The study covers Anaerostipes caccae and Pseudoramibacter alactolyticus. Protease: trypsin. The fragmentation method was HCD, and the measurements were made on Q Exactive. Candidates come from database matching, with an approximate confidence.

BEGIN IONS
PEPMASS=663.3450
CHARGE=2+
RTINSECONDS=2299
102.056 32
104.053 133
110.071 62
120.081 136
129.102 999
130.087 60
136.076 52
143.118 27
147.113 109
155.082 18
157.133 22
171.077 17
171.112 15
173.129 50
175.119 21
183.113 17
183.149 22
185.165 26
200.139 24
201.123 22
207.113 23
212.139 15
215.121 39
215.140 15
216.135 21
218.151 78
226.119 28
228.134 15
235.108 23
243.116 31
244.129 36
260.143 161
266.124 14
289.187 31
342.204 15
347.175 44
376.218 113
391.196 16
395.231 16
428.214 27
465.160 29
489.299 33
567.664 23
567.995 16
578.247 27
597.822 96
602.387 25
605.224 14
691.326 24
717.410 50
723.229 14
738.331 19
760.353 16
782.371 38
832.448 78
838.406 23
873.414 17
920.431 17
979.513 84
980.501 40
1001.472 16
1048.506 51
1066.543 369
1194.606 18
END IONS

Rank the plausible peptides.
MKSFDDLLSAAK [99%]

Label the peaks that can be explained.
| m/z | ion |
|---|---|
| 104.053 | Imm-M |
| 120.081 | Imm-F |
| 129.102 | y1-H2O |
| 130.087 | y1-NH3 |
| 147.113 | y1 |
| 200.139 | y2-H2O |
| 201.123 | y2-NH3 |
| 207.113 | int SF-CO |
| 216.135 | int KS |
| 218.151 | y2 |
| 235.108 | int SF |
| 243.116 | b2-NH3 |
| 260.143 | b2 |
| 289.187 | y3 |
| 342.204 | int DLL |
| 347.175 | b3 |
| 376.218 | y4 |
| 465.160 | int SFDD |
| 489.299 | y5 |
| 597.822 | y11 2+ |
| 602.387 | y6 |
| 717.410 | y7 |
| 832.448 | y8 |
| 979.513 | y9 |
| 1066.543 | y10 |

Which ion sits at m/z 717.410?
The identity of the m/z 717.410 peak is y7: the last 7 residues (DLLSAAK), charge 1+.